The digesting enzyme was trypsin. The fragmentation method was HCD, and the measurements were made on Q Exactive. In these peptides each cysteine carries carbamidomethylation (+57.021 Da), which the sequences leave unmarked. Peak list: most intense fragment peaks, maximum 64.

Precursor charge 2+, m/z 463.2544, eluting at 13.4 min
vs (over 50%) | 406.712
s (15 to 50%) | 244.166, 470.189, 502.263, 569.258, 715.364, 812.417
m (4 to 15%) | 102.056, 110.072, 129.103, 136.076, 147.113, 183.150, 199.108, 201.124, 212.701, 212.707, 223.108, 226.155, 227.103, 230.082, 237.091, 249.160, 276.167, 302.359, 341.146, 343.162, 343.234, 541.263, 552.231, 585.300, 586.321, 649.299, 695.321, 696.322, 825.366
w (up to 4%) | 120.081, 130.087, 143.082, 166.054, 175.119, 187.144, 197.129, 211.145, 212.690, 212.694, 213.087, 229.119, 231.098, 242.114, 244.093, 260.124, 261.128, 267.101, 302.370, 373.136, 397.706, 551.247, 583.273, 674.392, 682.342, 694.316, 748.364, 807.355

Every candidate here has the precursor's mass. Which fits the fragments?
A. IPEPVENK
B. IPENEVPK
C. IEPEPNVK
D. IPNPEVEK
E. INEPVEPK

Option B.

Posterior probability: 0.99
Peak annotations: 102.056 = imm. E; 129.103 = y1-18; 130.087 = y1-17; 147.113 = y1; 183.150 = a2; 197.129 = int VP; 199.108 = int PE-28; 201.124 = int EV-28; 211.145 = b2; 226.155 = y2-18; 227.103 = int PE; 229.119 = int EV; 244.093 = int EN; 244.166 = y2; 341.146 = int PEN; 343.162 = int NEV; 343.234 = y3; 373.136 = int ENE; 397.706 = y7-18^2; 406.712 = y7^2; 470.189 = int PENE; 569.258 = int PENEV; 583.273 = b5; 586.321 = y5; 682.342 = b6; 715.364 = y6; 812.417 = y7